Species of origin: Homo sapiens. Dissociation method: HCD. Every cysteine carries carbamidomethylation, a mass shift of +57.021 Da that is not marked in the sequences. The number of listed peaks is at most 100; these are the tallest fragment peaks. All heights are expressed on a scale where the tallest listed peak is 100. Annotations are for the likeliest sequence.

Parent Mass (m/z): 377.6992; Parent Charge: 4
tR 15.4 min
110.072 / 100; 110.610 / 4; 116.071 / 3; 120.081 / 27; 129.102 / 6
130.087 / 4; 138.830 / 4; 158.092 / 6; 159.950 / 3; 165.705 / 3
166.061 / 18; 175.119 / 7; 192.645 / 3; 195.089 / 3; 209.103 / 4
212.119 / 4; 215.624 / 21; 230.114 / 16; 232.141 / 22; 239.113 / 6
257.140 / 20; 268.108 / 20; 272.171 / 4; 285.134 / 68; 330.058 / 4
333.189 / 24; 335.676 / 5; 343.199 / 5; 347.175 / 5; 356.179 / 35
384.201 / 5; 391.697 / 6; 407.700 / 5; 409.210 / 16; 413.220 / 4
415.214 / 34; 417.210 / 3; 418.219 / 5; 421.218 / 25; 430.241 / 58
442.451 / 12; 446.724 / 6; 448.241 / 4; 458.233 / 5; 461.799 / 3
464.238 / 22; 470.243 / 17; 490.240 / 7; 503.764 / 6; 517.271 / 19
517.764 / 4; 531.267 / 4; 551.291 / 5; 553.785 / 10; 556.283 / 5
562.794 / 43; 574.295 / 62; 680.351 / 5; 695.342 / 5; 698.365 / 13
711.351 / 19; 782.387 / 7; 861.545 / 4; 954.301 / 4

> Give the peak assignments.
175.119 [y1 +R], 232.141 [y2 +G], 333.189 [y3 +T], 430.241 [y4 +P], 215.624 [y4++], 517.271 [y5 +S], 574.295 [y6 +G], 711.351 [y7 +H], 356.179 [y7++], 782.387 [y8 +A], 391.697 [y8++], 448.241 [y9++ +L], 562.794 [y11++ +TQ], 421.218 [y12+++ +H], 470.243 [y13+++ +F], 384.201 [b3 +VFH], 158.092 [y1-NH3], 413.220 [y4-NH3], 556.283 [y6-H2O], 347.175 [y7-H2O++], 503.764 [y10-NH3++], 553.785 [y11-H2O++], 531.267 [b10-NH3++], 195.089 [internal-HG], 209.103 [internal-AH], 230.114 [internal-TQ], 239.113 [internal-HT], 257.140 [internal-FH-CO], 285.134 [internal-FH], 343.199 [internal-TQL], 110.072 [Imm-H], 120.081 [Imm-F]

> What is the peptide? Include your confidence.
VFHTQLAHGSPTGR 0.99

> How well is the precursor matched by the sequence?
The calculated m/z is 377.6996, so the error is -1.0 ppm.